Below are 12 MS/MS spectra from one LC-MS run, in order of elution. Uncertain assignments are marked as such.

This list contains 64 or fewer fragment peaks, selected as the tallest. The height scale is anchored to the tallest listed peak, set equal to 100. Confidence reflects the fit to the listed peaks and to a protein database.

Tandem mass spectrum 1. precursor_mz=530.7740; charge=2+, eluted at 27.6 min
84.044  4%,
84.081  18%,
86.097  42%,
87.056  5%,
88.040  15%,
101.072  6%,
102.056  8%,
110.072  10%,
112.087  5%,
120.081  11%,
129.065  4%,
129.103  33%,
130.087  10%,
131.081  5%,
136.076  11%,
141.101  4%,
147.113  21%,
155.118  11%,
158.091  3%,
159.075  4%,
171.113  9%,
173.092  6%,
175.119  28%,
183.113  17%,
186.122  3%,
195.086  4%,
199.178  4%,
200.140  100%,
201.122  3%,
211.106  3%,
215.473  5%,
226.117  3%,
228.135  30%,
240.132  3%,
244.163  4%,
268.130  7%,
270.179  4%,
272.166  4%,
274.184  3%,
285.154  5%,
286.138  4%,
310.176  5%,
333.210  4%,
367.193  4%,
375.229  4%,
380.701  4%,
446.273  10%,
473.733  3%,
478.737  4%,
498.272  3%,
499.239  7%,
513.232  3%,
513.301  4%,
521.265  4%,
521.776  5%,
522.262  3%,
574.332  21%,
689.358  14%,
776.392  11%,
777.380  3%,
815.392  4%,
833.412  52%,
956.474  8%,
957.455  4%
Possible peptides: {"NLGSN(deam)QATVR": "98%"}
Assigned peaks: 84.044 imm Q-NH3, 86.097 imm L/I, 87.056 a(1), 101.072 imm Q, 112.087 imm R-NH3, 158.091 y(1)-NH3, 171.113 int(LG), 173.092 int(AT), 175.119 y(1), 183.113 int(TV-H2O), 200.140 a(2), 201.122 int(TV), 211.106 b(2)-NH3, 228.135 b(2), 268.130 b(3)-NH3, 274.184 y(2), 285.154 b(3), 446.273 y(4), 522.262 prec-NH3²⁺, 574.332 y(5), 689.358 y(6), 776.392 y(7), 833.412 y(8)

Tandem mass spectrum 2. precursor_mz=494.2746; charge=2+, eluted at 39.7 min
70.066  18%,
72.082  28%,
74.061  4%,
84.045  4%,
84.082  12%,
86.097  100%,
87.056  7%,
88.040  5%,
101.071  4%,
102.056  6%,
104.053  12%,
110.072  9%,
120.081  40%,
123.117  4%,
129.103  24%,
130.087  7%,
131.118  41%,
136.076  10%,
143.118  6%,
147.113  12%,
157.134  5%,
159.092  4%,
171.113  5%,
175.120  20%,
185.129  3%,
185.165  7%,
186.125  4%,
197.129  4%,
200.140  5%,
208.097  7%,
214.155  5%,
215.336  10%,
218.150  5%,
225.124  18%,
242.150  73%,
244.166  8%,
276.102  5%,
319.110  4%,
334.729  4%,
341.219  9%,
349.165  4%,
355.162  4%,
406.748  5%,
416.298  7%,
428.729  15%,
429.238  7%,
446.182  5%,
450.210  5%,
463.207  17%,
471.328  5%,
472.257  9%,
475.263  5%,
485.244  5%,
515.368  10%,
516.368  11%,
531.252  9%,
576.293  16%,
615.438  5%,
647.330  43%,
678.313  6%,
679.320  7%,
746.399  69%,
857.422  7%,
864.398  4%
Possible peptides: {"LQVAINC(pam)R": "90%"}
Assigned peaks: 72.082 imm V, 84.045 imm Q-NH3, 86.097 imm L/I, 87.056 imm N, 101.071 imm Q, 143.118 int(VA-CO), 157.134 int(AI-CO), 171.113 int(VA), 175.120 y(1), 185.129 int(AI), 214.155 a(2), 225.124 b(2)-NH3, 242.150 b(2), 341.219 b(3), 349.165 y(2), 446.182 y(3)-NH3, 463.207 y(3), 576.293 y(4), 647.330 y(5), 746.399 y(6)

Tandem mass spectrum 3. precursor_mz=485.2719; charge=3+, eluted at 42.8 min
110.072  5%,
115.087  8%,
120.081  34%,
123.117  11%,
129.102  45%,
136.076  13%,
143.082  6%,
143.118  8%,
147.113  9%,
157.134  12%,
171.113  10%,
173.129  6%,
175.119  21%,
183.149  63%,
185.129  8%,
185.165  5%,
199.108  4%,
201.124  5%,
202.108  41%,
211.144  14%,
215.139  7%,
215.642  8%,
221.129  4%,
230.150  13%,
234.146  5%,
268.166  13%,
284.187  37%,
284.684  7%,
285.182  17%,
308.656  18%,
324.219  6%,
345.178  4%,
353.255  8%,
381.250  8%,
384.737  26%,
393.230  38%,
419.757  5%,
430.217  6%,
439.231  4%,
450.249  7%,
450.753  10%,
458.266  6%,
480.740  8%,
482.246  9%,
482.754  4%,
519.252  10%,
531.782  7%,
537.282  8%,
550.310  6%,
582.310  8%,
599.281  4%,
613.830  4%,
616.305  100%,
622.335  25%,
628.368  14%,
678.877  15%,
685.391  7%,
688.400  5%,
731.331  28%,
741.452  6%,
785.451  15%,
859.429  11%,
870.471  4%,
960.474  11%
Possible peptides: {"PLGLLTKDPSQER": "99%"}
Assigned peaks: 143.118 int(LG-CO), 171.113 int(LG), 175.119 y(1), 183.149 a(2), 211.144 b(2), 215.139 int(LT), 230.150 int(TK), 268.166 b(3), 308.656 y(5)²⁺, 345.178 int(TKD), 353.255 a(4), 381.250 b(4), 419.757 b(8)²⁺, 430.217 y(7)²⁺, 480.740 y(8)²⁺, 519.252 y(4), 537.282 y(9)²⁺, 599.281 y(5)-NH3, 616.305 y(5), 622.335 y(11)²⁺, 678.877 y(12)²⁺, 731.331 y(6), 859.429 y(7), 960.474 y(8)

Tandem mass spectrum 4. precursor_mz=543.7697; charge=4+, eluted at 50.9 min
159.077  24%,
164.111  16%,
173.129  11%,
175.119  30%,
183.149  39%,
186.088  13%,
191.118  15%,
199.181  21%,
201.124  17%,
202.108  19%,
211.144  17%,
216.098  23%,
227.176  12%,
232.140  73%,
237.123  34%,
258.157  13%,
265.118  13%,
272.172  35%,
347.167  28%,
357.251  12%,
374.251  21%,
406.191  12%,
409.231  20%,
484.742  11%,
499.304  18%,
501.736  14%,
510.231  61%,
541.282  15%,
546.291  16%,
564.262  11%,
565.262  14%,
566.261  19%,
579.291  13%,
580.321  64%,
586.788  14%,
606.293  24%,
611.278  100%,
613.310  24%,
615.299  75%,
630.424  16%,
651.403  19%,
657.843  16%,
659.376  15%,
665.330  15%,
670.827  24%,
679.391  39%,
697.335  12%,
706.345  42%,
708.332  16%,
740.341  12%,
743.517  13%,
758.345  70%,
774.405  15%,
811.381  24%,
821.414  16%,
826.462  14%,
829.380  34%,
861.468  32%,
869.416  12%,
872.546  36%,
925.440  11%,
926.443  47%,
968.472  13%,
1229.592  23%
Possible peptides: {"FKEQHSASSLGGIAFTYDGR at M+1": "99%"}
Assigned peaks: 175.119 y(1), 232.140 y(2), 258.157 b(2)-H2O, 347.167 y(3), 406.191 b(7)-NH3²⁺, 501.736 b(9)²⁺, 510.231 y(4), 586.788 b(11)²⁺, 606.293 b(12)-H2O²⁺, 611.278 y(5), 615.299 b(12)²⁺, 740.341 b(6)-NH3, 758.345 y(6), 811.381 b(7)-NH3, 829.380 y(7), 925.440 y(8)-NH3, 926.443 y(8)-NH3 13C, 1229.592 b(12)

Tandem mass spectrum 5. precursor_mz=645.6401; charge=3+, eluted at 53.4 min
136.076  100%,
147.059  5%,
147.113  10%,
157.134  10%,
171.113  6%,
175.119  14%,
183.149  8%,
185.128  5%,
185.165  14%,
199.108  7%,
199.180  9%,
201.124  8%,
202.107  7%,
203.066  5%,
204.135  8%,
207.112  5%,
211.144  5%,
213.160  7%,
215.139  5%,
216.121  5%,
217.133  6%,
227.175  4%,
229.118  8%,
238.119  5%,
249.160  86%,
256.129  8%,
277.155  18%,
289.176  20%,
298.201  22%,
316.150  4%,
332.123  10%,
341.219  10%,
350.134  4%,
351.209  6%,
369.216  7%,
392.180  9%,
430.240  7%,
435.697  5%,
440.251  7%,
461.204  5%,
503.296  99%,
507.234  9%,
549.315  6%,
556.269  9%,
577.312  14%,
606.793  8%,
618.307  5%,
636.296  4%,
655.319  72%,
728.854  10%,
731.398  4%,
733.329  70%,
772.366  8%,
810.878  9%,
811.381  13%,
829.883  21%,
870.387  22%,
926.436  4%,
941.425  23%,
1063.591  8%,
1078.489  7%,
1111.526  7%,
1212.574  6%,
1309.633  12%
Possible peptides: {"YIDSFPTGIAHPEGC(pam)TR": "70%"}
Assigned peaks: 136.076 imm Y, 157.134 int(IA-CO), 171.113 int(GI), 175.119 y(1), 185.128 int(IA), 199.108 int(PT), 201.124 int(ID-CO), 203.066 int(DS), 229.118 int(ID), 238.119 int(PTG-H2O), 249.160 a(2), 256.129 int(PTG), 277.155 b(2), 316.150 int(IDS), 332.123 int(DSF-H2O), 350.134 int(DSF), 392.180 b(3), 435.697 y(7)²⁺, 440.251 int(PTGIA), 461.204 b(4)-H2O, 507.234 y(4), 556.269 y(10)²⁺, 577.312 int(PTGIAH), 606.793 y(11)²⁺, 655.319 y(12)²⁺, 728.854 y(13)²⁺, 733.329 y(6), 772.366 y(14)²⁺, 829.883 y(15)²⁺, 870.387 y(7), 941.425 y(8), 1111.526 y(10), 1212.574 y(11), 1309.633 y(12)

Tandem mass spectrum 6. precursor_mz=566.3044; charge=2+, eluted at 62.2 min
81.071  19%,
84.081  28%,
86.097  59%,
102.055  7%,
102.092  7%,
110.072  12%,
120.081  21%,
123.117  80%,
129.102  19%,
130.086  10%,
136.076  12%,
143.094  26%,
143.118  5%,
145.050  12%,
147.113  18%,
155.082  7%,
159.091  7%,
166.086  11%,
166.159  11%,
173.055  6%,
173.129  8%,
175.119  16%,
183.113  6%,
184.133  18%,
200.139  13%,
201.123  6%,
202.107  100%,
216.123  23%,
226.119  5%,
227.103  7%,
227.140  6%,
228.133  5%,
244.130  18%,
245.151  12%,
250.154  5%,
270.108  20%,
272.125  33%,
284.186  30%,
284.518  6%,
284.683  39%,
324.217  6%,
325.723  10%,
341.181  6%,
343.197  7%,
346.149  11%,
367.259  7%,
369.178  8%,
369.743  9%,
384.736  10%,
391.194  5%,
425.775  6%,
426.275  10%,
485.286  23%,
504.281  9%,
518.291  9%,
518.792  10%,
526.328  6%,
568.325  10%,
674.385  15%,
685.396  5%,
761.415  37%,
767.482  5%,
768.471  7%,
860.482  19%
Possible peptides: {"N(deam)GVVSGIISER": "98%"}
Assigned peaks: 86.097 imm L/I, 102.055 imm E, 173.055 b(2), 175.119 y(1), 244.130 a(3), 272.125 b(3), 343.197 int(GVVS), 391.194 y(3), 504.281 y(4), 674.385 y(6), 761.415 y(7), 860.482 y(8)

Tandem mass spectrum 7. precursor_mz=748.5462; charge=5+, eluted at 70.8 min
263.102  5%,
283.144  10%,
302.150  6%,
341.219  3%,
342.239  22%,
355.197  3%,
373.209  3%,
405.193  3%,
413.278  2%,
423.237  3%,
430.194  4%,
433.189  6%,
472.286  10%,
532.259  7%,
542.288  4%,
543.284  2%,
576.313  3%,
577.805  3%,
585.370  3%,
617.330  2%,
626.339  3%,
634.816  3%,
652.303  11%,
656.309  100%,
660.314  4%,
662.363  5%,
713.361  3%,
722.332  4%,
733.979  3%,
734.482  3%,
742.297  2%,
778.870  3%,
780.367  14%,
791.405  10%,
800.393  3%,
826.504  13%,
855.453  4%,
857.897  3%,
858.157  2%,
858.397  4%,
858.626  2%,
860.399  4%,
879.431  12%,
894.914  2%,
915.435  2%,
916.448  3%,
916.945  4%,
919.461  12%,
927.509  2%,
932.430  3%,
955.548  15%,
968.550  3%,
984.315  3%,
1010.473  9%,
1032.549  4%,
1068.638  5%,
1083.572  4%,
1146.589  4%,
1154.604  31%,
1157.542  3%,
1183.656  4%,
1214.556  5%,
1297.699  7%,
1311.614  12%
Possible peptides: {"YFNDADLHETADYTHIIYIGNEDLN(deam)SHSAATAR": "80%", "YFNDADLHETADYTHIIYIGN(deam)EDLNSHSAATAR": "10%"}
The peaks do not settle the modification site.
Assigned peaks, taking the likeliest candidate: 283.144 a(2), 576.313 y(6), 713.361 y(7), 722.332 y(14)²⁺, 778.870 y(15)²⁺, 800.393 y(8), 860.399 y(16)²⁺, 915.435 y(9), 916.945 y(17)²⁺, 1010.473 b(17)²⁺

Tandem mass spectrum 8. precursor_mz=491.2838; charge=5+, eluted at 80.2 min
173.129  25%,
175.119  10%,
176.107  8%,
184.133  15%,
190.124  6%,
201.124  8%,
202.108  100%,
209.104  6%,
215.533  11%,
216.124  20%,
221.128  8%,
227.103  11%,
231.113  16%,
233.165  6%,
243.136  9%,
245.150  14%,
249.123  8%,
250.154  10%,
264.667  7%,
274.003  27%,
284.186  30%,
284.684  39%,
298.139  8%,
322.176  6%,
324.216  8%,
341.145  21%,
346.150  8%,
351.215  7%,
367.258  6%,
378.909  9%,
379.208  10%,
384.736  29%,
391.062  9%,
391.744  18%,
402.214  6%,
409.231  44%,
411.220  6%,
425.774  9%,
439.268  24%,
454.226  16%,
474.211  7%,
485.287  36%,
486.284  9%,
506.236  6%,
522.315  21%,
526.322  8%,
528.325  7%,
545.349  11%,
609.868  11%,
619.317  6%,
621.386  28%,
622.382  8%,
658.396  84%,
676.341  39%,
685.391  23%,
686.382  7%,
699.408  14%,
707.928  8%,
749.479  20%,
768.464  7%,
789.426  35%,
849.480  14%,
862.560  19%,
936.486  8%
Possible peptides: {"GIAHPEAIFTVPENILKVLPHR at M+1": "99%"}
Assigned peaks: 175.119 y(1), 298.139 int(PEA), 341.145 int(PEN), 351.215 a(4), 379.208 b(4), 409.231 y(3), 439.268 y(11)³⁺, 522.315 y(4), 545.349 y(9)²⁺, 609.868 y(10)²⁺, 621.386 y(5), 658.396 y(11)²⁺, 676.341 b(7), 707.928 y(12)²⁺, 749.479 y(6), 789.426 b(8), 862.560 y(7), 936.486 b(9)

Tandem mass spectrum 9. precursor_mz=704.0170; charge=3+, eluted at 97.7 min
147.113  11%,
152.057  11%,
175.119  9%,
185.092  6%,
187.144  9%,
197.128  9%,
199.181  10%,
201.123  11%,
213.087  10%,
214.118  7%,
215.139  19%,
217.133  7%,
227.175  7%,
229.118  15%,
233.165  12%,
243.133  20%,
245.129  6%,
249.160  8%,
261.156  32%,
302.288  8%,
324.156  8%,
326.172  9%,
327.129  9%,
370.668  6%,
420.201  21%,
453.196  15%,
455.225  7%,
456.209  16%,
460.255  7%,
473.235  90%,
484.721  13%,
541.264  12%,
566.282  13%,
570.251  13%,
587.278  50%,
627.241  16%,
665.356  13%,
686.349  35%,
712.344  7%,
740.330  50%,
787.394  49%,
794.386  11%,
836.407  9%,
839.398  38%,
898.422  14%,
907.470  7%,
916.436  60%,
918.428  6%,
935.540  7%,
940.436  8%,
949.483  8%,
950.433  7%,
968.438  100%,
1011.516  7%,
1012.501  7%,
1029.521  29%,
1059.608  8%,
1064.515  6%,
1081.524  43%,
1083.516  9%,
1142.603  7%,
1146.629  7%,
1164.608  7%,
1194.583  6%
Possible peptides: {"C(pam)PPEELVEILETVNPDNK": "65%"}
Assigned peaks: 147.113 y(1), 185.092 int(PD-CO), 199.181 int(IL-CO), 201.123 int(TV), 213.087 int(PD), 214.118 int(VN), 215.139 int(EL-CO), 227.175 int(IL), 229.118 int(VE), 243.133 int(EL), 261.156 y(2), 324.156 int(PPE), 327.129 int(NPD), 453.196 int(PPEE), 455.225 y(4)-H2O, 456.209 y(4)-NH3, 473.235 y(4), 566.282 int(PPEEL), 570.251 y(5)-NH3, 587.278 y(5), 627.241 b(5), 686.349 y(6), 740.330 b(6), 787.394 y(7), 839.398 b(7), 898.422 y(8)-H2O, 916.436 y(8), 950.433 b(8)-H2O, 968.438 b(8), 1011.516 y(9)-H2O, 1012.501 y(9)-NH3, 1029.521 y(9), 1081.524 b(9), 1142.603 y(10)

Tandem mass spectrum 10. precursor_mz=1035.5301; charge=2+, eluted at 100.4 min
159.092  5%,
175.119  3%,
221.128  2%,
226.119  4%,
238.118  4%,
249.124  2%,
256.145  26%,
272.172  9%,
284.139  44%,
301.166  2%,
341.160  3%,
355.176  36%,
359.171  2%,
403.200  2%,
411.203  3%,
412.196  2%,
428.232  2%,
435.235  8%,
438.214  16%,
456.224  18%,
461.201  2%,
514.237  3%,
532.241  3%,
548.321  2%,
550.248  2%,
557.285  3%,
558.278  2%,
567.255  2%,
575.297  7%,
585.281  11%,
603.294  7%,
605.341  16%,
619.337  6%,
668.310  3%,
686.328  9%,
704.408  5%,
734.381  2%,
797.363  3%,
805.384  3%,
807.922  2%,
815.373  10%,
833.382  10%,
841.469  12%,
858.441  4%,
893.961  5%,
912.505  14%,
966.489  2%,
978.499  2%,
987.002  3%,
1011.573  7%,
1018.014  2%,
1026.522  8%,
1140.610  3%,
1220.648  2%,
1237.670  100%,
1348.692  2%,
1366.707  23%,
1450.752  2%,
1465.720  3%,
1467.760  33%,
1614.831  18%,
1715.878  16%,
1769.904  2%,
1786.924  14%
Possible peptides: {"PWATFTEPEVAHVGLYPR": "99%"}
Assigned peaks: 159.092 imm W, 175.119 y(1), 221.128 int(TF-CO), 249.124 int(TF), 256.145 a(2), 272.172 y(2), 284.139 b(2), 341.160 int(WAT-H2O), 355.176 b(3), 359.171 int(WAT), 428.232 a(4), 435.235 y(3), 438.214 b(4)-H2O, 456.224 b(4), 548.321 y(4), 575.297 a(5), 585.281 b(5)-H2O, 603.294 b(5), 605.341 y(5), 619.337 y(11)²⁺, 686.328 b(6)-H2O, 704.408 y(6), 734.381 y(13)²⁺, 805.384 a(7), 807.922 y(14)²⁺, 815.373 b(7)-H2O, 833.382 b(7), 841.469 y(7), 858.441 y(15)²⁺, 893.961 y(16)²⁺, 912.505 y(8), 987.002 y(17)²⁺, 1011.573 y(9), 1026.522 prec-H2O²⁺, 1140.610 y(10), 1220.648 y(11)-NH3, 1237.670 y(11), 1348.692 y(12)-H2O, 1366.707 y(12), 1465.720 b(13), 1467.760 y(13), 1614.831 y(14), 1715.878 y(15), 1786.924 y(16)

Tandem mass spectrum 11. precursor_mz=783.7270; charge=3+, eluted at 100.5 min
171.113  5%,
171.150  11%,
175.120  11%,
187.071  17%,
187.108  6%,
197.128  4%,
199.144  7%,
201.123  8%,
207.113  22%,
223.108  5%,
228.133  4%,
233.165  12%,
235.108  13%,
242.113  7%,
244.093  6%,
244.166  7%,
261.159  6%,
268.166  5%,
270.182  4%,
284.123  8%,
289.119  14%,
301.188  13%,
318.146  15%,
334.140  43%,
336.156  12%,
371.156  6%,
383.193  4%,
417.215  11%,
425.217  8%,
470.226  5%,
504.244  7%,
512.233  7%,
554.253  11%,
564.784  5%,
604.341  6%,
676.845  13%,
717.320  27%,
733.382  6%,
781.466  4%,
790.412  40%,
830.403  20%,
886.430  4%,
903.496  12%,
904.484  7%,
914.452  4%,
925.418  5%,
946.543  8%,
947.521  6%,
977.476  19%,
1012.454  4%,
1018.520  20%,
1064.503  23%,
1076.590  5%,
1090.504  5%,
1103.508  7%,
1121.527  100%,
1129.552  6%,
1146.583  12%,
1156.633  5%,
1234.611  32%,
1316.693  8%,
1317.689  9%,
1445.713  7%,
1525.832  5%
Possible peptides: {"SFTVSPADVEGLQDLGEW(kyn)LGPK": "90%"}
Assigned peaks: 207.113 a(2), 235.108 b(2), 244.166 y(2), 268.166 int(LGP), 284.123 int(PAD), 301.188 y(3), 318.146 b(3)-H2O, 336.156 b(3), 371.156 int(SPAD), 383.193 int(PADV), 417.215 b(4)-H2O, 504.244 b(5)-H2O, 512.233 int(PADVE), 564.784 y(10)-H2O²⁺, 604.341 y(5), 733.382 y(6), 790.412 y(7), 830.403 y(15)²⁺, 886.430 b(9)-H2O, 903.496 y(8), 914.452 y(17)²⁺, 1018.520 y(9), 1090.504 b(11), 1129.552 y(10)-NH3, 1146.583 y(10), 1316.693 y(12), 1317.689 y(12) 13C, 1445.713 y(13)

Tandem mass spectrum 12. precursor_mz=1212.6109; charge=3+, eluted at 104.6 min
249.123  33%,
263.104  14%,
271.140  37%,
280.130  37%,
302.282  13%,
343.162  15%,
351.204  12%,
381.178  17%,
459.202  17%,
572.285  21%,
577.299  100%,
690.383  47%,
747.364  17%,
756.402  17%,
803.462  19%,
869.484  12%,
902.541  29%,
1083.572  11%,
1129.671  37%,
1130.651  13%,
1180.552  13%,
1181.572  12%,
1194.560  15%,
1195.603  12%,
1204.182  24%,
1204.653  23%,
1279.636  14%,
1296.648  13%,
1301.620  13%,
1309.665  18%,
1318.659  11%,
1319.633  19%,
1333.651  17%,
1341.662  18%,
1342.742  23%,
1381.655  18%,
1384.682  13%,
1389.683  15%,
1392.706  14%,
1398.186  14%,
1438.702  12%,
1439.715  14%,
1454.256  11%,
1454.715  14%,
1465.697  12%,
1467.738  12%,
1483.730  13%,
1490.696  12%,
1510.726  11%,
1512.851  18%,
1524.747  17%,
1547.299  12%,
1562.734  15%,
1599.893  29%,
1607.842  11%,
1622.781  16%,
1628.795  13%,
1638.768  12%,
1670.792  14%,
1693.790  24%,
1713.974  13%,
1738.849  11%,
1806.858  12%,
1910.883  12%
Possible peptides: {"AAQMGILALM(ox)VHEELNNKPYVINDLLGAGYTFN": "15%", "AAQMGILALMVH(ox)EELNNKPYVINDLLGAGYTFN": "10%", "AAQMGILALMVHEELNNKPYVINDLVGASYTFN": "5%"}
Assigned peaks, taking the likeliest candidate: 263.104 y(2)-NH3, 271.140 b(3), 280.130 y(2), 343.162 int(IND), 381.178 y(3), 459.202 b(5), 572.285 b(6), 747.364 b(14)-NH3²⁺, 756.402 b(8), 869.484 b(9), 1279.636 y(12)-H2O, 1454.256 b(26)²⁺, 1467.738 y(26)-NH3²⁺, 1510.726 b(14), 1738.849 y(31)-NH3²⁺

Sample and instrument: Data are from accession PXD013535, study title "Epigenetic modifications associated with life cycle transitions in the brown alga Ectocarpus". Taxon: Ectocarpus siliculosus. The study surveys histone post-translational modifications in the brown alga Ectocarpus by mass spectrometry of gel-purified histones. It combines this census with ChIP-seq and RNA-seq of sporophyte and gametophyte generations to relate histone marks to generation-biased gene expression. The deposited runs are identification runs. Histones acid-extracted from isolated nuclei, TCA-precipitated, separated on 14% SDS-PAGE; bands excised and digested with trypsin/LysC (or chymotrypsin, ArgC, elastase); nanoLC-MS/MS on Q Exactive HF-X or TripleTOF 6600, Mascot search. Recorded for this sample: strain: Ec32; material: histones from isolated nuclei; extract: acid-extracted histones, SDS-PAGE gel band, protease digest. The peptides come from proteins digested with trypsin. Precursors were fragmented using HCD; instrument: Q Exactive HF-X.